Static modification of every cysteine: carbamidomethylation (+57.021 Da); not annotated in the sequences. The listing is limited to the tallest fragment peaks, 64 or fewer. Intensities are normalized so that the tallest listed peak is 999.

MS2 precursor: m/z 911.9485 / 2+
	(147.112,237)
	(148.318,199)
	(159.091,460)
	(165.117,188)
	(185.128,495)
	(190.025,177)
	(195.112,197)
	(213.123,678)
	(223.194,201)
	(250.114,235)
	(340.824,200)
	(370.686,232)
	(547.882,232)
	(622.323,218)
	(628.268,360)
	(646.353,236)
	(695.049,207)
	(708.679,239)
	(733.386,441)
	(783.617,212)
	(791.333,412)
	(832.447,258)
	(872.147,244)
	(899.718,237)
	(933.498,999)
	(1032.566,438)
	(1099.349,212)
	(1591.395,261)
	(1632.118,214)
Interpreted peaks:
147.112 y1
646.353 y6
733.386 y7
832.447 y8
933.498 y9
1032.566 y10
213.123 b2
628.268 b5
791.333 b6
195.112 b2-H2O
185.128 a2
159.091 imm(W)
Peptide: (+26.02)-VSWDNYVTVSNADAKK (confidence 90%)
Calculated monoisotopic mass: 1821.8897 Da
Share of listed intensity explained: 58%
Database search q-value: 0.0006
From protein: 4Fe-4S ferredoxin, iron-sulfur binding domain protein (Fjoh_1635, A5FJF2)
Protein positions: 585-600
Observed mass: 1821.882 Da
Order taken from the database: V1-S2, W3-N5, N11-K15

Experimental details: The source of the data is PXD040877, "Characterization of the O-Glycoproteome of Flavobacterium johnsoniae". The sample is from Flavobacterium johnsoniae UW101. Proteolysis was carried out with trypsin. Acquisition instrument: Orbitrap Fusion Lumos.